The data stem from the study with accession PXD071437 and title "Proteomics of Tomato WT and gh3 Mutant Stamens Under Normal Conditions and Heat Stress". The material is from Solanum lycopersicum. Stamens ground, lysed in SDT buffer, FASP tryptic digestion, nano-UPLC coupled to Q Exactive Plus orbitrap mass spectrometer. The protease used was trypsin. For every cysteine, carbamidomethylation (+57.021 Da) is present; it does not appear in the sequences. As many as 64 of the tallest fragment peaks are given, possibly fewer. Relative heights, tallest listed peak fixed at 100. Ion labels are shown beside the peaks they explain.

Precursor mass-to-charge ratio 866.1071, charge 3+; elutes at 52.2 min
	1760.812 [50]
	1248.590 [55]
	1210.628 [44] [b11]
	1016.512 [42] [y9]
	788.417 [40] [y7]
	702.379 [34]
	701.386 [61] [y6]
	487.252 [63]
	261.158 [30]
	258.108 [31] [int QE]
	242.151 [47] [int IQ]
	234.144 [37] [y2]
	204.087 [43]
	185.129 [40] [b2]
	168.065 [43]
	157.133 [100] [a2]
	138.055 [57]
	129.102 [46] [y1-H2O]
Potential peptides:
* AIIQEKPETEALQENNSPIEQSK	probable, 90%
Modifications: none | Elemental formula: C110H182N30O42 | Calculated monoisotopic mass: 2595.3028 Da | Neutral mass: 2595.299 Da